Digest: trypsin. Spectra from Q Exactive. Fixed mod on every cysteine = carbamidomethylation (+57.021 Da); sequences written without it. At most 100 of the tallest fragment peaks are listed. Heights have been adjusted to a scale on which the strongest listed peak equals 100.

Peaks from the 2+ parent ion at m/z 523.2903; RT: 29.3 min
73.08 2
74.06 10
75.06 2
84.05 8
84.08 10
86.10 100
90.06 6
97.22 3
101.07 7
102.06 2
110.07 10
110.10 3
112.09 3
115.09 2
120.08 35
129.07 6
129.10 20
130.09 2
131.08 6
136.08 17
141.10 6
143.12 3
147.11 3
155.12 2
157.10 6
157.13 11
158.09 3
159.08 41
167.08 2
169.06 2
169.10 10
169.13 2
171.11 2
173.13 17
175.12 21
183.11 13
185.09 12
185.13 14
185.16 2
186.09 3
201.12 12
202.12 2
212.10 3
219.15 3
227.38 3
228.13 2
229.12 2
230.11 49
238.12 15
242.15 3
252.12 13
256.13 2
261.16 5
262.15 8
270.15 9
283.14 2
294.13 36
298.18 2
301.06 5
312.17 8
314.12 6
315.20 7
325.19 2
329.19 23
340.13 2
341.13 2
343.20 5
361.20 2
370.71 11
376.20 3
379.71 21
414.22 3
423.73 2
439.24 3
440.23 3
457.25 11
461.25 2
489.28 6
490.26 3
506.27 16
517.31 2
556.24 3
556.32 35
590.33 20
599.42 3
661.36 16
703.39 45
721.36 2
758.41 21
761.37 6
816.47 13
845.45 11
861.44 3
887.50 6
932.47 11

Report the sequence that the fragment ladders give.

The 2+ precursor ion, m/z 523.2903, has neutral mass 1044.566 Da.

Beginning at water plus a proton (19.018), read the y ions from the C-terminus:
y1 175.12: +156.10 = R
y3 329.19: +154.07 = possibly G + P
y4 457.25: +128.06 = Q
y5 556.32: +99.07 = V
y6 703.39: +147.07 = F
y7 816.47: +113.08 = L/I
y8 887.50: +71.03 = A
Whole peptide (MH+) minus the last y ion: 158.07 = possibly A + S, or G + T

b-ion ladder, read starting at the N-terminus, from a single proton (1.007):
b2 159.08: +158.07 = possibly A + S, or G + T
b3 230.11: +71.03 = A
b4 343.20: +113.09 = L/I
b5 490.26: +147.06 = F

So far the sequence reads [gap 158.07]ALFVQ[gap 154.07]R, with masses in place of the unread parts. Leu and Ile weigh the same, so both are written L.

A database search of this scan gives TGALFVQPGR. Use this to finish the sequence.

TG weighs 158.069, for the gap of 158.07.
PG weighs 154.074, for the gap of 154.07.
Its calculated mass is 1044.572 Da, and the precursor gives 1044.566.

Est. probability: 90%
Peak identities: y1 = 175.12, y3 = 329.19, y4 = 457.25, y5 = 556.32, y6 = 703.39, y7 = 816.47, y8 = 887.50, b2 = 159.08, b3 = 230.11, b4 = 343.20, b5 = 490.26, y1-NH3 = 158.09, y3-NH3 = 312.17, y4-H2O = 439.24, y4-NH3 = 440.23, b3-H2O = 212.10, b4-H2O = 325.19, a1 = 74.06, a2 = 131.08, a3 = 202.12, a4 = 315.20, int(GA) = 129.07, int(AL-CO) = 157.13, int(AL) = 185.13, int(VQ) = 228.13, int(GAL) = 242.15, int(LF) = 261.16, immonium Q-NH3 = 84.05, immonium L/I = 86.10, immonium Q = 101.07, immonium R-NH3 = 112.09, immonium F = 120.08